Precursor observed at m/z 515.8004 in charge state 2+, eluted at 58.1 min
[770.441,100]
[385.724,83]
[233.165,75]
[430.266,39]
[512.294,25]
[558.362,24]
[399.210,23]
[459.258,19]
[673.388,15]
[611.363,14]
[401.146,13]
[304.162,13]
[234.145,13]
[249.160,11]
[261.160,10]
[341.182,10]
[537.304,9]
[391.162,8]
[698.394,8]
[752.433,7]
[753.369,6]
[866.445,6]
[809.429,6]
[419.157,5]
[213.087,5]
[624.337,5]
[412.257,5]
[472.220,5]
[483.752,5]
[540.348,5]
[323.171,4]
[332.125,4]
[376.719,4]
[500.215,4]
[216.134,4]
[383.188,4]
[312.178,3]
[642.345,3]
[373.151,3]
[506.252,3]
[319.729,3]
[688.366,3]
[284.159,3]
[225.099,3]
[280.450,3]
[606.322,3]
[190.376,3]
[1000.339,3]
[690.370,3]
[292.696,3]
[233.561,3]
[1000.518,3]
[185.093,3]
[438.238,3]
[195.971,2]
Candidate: IFPDKPVSK - almost certain, 99%
Monoisotopic mass: 1029.5859 Da
Share of listed intensity explained: 68%
Backbone bonds with an ion: 7 of 8
From protein: Large ribosomal subunit protein uL16 (rplP, Q8KAH9)
Protein positions: 68-76
Organism: Chlorobaculum tepidum
Precursor neutral mass: 1029.586 Da
Fragment assignments:
m/z 185.09: int(PD-CO)
m/z 213.09: int(PD)
m/z 216.13: y2-H2O
m/z 233.17: a2
m/z 234.15: y2
m/z 261.16: b2
m/z 284.16: int(PVS)
m/z 341.18: b6-NH3²⁺
m/z 376.72: y7-H2O²⁺
m/z 385.72: y7²⁺
m/z 412.26: y4-H2O
m/z 430.27: y4
m/z 438.24: int(PDKP)
m/z 459.26: y8²⁺
m/z 537.30: int(PDKPV)
m/z 540.35: y5-H2O
m/z 558.36: y5
m/z 624.34: int(PDKPVS)
m/z 673.39: y6
m/z 698.39: b6
m/z 752.43: y7-H2O
m/z 770.44: y7

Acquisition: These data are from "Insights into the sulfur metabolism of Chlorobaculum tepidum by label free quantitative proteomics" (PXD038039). Species of origin: Chlorobaculum tepidum TLS. Sample conditions: material: whole cell lysate; time: 20 hours post incubation. Protease: trypsin. Fragmentation by HCD.